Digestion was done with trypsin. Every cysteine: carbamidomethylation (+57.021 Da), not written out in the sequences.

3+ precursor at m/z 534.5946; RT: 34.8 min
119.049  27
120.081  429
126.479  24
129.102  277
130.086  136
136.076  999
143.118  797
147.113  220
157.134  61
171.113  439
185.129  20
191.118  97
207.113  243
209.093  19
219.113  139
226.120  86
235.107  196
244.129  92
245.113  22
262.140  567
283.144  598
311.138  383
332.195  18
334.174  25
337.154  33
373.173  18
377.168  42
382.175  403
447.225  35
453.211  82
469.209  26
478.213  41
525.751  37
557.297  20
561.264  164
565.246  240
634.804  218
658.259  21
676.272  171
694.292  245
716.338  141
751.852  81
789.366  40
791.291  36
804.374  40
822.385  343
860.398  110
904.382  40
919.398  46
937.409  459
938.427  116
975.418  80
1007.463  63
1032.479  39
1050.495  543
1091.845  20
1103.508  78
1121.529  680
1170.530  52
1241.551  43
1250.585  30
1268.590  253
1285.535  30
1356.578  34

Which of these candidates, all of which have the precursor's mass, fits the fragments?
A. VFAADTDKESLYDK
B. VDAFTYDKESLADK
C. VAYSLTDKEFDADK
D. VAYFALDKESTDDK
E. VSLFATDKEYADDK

D.

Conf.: 0.99
Peak identities: y1+ 147.113 | y2+ 262.140 | y3+ 377.168 | y4+ 478.213 | y5+ 565.246 | y6+ 694.292 | y7+ 822.385 | y8+ 937.409 | y8++ 469.209 | y9+ 1050.495 | y9++ 525.751 | y10+ 1121.529 | y10++ 561.264 | y11+ 1268.590 | y11++ 634.804 | y12++ 716.338 | y13++ 751.852 | b2+ 171.113 | b3+ 334.174 | y1-H2O+ 129.102 | y1-NH3+ 130.086 | y2-H2O+ 244.129 | y2-NH3+ 245.113 | y6-H2O+ 676.272 | y7-H2O+ 804.374 | y8-H2O+ 919.398 | y9-H2O+ 1032.479 | y11-H2O+ 1250.585 | a2+ 143.118 | int. AL-CO 157.134 | int. AL 185.129 | int. FA-CO 191.118 | int. AY-CO 207.113 | int. FA 219.113 | int. AY 235.107 | int. YF-CO 283.144 | int. YF 311.138 | int. FAL 332.195 | int. DKE 373.173 | int. AYF 382.175 | int. FALD 447.225 | int. AYFA 453.211 | imm(F) 120.081 | imm(Y) 136.076